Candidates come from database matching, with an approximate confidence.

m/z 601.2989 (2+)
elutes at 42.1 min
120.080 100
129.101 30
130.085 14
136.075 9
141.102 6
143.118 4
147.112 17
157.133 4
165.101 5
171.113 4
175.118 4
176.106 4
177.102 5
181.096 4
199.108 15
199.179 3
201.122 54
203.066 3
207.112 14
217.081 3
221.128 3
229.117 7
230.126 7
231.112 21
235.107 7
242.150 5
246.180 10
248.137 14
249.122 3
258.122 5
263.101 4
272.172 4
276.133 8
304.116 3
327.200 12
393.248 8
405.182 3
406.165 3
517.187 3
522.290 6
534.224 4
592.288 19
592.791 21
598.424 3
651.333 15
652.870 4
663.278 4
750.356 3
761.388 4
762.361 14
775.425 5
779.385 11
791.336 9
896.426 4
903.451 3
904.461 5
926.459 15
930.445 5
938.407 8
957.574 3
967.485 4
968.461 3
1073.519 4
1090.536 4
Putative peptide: QFFQEEFVK, probability 99%
Intensity explained: 54% | Bond coverage: 8 of 8
Peaks accounted for:
F immonium: 120.08
y1-H2O: 129.10
y1-NH3: 130.09
y1: 147.11
y2: 246.18
a2: 248.14
b2-H2O: 258.12
b2: 276.13
y3: 393.25
y4: 522.29
prec-H2O 2+: 592.29
prec-H2O 2+ 13C: 592.79
y5: 651.33
b5-NH3: 663.28
y6-NH3: 762.36
y6: 779.39
b6-H2O: 791.34
y7: 926.46
b7-H2O: 938.41
y8: 1073.52

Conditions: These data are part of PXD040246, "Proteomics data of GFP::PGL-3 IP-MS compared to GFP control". Sample from Caenorhabditis elegans. The digesting enzyme was trypsin. The spectra come from Orbitrap Exploris 480, and fragmentation was by HCD.